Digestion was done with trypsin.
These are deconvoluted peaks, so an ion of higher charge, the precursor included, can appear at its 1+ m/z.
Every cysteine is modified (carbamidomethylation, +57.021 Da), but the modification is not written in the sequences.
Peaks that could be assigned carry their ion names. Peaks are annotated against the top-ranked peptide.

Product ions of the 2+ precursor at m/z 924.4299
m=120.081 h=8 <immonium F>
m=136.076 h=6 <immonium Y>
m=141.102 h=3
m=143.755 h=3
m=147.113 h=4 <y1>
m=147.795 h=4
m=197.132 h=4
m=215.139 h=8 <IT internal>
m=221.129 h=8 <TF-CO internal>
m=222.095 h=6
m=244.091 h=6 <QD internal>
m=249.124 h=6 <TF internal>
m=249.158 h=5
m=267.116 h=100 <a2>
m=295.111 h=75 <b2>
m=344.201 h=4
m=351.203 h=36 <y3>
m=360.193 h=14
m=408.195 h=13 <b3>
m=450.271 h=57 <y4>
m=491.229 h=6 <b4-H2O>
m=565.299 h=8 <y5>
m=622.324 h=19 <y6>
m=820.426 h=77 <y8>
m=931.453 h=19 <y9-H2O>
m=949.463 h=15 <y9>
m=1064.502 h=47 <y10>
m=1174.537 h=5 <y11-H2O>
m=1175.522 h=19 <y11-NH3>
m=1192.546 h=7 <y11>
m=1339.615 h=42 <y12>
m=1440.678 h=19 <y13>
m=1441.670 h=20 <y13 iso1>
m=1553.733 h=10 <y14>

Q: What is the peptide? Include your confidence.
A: MYITFQDEPTGN[+0.9840]VGFK
Match confidence: very high, 99%
Other contenders: none